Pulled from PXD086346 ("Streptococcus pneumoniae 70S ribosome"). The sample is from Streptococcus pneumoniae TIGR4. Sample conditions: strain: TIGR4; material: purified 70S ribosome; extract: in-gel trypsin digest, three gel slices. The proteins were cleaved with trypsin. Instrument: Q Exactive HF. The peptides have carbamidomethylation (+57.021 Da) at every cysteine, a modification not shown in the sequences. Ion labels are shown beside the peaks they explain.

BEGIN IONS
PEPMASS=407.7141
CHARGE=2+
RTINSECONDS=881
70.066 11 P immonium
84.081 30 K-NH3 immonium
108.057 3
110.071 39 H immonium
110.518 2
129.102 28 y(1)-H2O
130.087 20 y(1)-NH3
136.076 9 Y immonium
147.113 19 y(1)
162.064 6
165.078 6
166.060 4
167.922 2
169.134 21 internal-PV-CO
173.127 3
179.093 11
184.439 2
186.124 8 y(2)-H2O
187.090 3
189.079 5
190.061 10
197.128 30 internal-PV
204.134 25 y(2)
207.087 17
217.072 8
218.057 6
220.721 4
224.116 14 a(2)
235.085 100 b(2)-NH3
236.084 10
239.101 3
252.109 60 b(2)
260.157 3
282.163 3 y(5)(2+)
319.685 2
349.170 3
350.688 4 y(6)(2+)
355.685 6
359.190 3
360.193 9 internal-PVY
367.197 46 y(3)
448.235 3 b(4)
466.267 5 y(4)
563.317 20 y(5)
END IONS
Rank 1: NHPVYGK
Conf.: 0.99
Could also be: none in contention
Precursor error: +0.4 ppm | Backbone bonds with an ion: 6 of 6 | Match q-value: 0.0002 | Organism: Streptococcus pneumoniae | Measured neutral mass: 813.414 Da